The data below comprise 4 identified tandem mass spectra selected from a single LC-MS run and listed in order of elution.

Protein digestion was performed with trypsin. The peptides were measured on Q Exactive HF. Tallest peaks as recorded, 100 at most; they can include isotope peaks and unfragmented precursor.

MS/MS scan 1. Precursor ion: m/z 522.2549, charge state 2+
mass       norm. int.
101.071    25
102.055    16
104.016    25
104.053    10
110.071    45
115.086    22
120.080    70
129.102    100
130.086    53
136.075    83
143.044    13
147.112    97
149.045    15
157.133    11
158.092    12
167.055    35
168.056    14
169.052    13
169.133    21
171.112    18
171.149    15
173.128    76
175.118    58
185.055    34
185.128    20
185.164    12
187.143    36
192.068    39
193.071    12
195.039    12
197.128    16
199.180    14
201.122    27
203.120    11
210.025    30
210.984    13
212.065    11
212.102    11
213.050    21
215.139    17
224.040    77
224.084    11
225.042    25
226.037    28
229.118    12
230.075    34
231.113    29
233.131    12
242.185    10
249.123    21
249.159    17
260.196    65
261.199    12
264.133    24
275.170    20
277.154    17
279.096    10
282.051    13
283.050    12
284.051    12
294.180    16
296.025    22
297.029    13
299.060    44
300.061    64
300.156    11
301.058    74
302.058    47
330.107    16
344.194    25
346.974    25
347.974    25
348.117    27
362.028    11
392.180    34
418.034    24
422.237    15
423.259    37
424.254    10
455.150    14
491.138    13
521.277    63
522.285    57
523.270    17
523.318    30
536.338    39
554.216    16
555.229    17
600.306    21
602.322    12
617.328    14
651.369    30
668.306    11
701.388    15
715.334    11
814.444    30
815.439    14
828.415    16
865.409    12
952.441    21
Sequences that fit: {"DNYDIYLK": "99%"}
Molecular formula: C48H70N10O16
Calculated mass: 1042.4971 Da
Fragment assignments:
147.112 y1
260.196 y2
423.259 y3
536.338 y4
651.369 y5
230.075 b2
129.102 y1-H2O
130.086 y1-NH3
242.185 y2-H2O
212.065 b2-H2O
213.050 b2-NH3
491.138 b4-NH3
392.180 internal YDI
136.075 imm Y
261.199 y2 M+1

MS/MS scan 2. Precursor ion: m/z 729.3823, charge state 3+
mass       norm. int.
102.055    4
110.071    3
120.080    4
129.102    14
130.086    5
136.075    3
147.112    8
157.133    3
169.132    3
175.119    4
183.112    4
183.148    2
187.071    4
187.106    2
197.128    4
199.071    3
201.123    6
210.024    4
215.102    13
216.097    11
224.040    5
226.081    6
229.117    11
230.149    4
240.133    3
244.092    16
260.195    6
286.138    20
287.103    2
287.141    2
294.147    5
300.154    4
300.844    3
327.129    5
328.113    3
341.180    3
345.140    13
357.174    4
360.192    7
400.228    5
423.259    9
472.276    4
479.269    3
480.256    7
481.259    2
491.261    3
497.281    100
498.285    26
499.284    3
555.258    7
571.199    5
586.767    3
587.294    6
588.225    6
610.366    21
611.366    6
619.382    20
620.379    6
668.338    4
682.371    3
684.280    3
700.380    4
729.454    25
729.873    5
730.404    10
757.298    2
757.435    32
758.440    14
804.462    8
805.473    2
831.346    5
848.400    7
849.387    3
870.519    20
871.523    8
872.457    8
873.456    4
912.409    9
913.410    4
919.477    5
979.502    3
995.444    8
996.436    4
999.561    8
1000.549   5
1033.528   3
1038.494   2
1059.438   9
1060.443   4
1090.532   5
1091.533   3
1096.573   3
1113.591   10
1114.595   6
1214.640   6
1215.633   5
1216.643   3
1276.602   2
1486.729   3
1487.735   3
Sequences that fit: {"IDLTKEPLGEGNDGQPVYLK": "95%"}
Molecular formula: C97H156N24O33
Calculated mass: 2185.1267 Da
Fragment assignments:
147.112 y1
260.195 y2
423.259 y3
619.382 y5
804.462 y7
919.477 y8
1033.528 y9
1090.532 y10
1276.602 y12
1486.729 y14
872.457 y16++
979.502 y18++
229.117 b2
700.380 b6
1096.573 b10
129.102 y1-H2O
130.086 y1-NH3
682.371 b6-H2O
201.123 a2
102.055 imm E
136.075 imm Y
1091.533 y10 M+1
1487.735 y14 M+1
Apparently also in the isolation window: NETNELFIPPGAR, 2+, precursor 729.37. Ions: y1 175.119, b2 244.092, b3 345.140, y4 400.228, y5 497.281, b5 588.225, y6 610.366, y7 757.435, y8 870.519, y9 999.561, y10 1113.591, y11 1214.640

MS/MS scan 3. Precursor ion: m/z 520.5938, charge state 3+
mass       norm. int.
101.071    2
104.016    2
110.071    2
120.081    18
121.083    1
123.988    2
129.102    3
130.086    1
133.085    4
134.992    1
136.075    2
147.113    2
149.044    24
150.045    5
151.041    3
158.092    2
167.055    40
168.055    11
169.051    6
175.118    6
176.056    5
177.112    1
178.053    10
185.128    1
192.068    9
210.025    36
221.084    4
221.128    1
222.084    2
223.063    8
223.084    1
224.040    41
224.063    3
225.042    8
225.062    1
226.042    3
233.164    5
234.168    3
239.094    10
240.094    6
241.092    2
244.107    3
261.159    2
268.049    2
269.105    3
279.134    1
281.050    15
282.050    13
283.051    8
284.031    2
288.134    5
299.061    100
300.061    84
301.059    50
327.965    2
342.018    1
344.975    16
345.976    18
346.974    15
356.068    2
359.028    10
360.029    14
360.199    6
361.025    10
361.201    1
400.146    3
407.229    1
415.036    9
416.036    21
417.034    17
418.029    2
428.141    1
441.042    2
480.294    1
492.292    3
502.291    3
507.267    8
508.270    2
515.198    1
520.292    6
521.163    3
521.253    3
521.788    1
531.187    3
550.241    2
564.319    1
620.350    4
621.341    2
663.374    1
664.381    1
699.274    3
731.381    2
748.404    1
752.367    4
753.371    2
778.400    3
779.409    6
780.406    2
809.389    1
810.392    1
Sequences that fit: {"MHMMPALQLFGAGR": "90%"}
Molecular formula: C68H110N20O16S3
Calculated mass: 1558.7571 Da
Fragment assignments:
175.118 y1
360.199 y4
507.267 y5
620.350 y6
748.404 y7
269.105 b2
400.146 b3
531.187 b4
699.274 b6
158.092 y1-NH3
731.381 y7-NH3
101.071 imm Q
110.071 imm H
120.081 imm F
121.083 imm F M+1
361.201 y4 M+1
508.270 y5 M+1

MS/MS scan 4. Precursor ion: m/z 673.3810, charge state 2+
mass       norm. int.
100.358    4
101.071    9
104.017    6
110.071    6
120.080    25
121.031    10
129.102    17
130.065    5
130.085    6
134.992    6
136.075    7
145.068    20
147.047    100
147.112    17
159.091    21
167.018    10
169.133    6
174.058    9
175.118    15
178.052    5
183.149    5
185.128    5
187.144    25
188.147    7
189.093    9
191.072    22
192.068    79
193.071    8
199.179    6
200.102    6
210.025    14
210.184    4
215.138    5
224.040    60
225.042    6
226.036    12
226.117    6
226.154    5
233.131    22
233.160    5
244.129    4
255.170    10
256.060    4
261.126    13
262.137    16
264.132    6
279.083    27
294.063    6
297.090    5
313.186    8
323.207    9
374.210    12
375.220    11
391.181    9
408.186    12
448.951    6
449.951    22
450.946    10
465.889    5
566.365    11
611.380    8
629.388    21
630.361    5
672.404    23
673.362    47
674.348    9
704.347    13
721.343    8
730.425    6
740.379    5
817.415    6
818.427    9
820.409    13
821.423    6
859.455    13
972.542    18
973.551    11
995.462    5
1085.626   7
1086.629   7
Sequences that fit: {"M(ox)IIIETLPMLR": "90%"}
Molecular formula: C60H108N14O16S2
Calculated mass: 1344.7509 Da
Fragment assignments:
175.118 y1
629.388 y5
730.425 y6
859.455 y7
972.542 y8
1085.626 y9
261.126 b2
374.210 b3
233.131 a2
973.551 y8 M+1
1086.629 y9 M+1